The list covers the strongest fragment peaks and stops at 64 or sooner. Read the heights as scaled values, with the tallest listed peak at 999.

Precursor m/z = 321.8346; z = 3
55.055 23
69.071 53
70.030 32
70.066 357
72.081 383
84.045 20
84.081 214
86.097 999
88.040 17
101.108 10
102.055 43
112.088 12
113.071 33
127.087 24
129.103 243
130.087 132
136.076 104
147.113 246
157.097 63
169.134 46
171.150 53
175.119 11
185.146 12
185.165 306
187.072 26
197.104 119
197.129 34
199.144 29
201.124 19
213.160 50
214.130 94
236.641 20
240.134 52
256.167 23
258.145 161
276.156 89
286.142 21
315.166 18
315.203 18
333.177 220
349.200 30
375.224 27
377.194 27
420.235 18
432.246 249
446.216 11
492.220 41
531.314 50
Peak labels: 147.113: y1 +K, 276.156: y2 +E, 375.224: y3 +V, 236.641: y4++ +P, 214.130: b2 +GR, 377.194: b3 +Y, 492.220: b4 +D, 129.103: y1-H2O, 130.087: y1-NH3, 258.145: y2-H2O, 197.104: b2-NH3, 349.200: a3, 70.066: Imm-P, 72.081: Imm-V, 84.045: Imm-E-H2O, 84.081: Imm-K-NH3, 88.040: Imm-D, 101.108: Imm-K, 102.055: Imm-E, 112.088: Imm-R-NH3, 136.076: Imm-Y
Peptide: GRYDPVEK (secure)
Modified residues: none; Chemical formula: C42H66N12O14; Error: -0.2 ppm; Intensity explained: 49%; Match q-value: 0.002; Observed mass: 962.482 Da; Order taken from the database: G1-R2

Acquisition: The analysed material came from Arabidopsis thaliana. Conditions of this sample: strain: Col-0; genotype: wild type; extract: heat-stable protein fraction. Peptides were generated by digestion with trypsin. Setup: Q Exactive HF, HCD.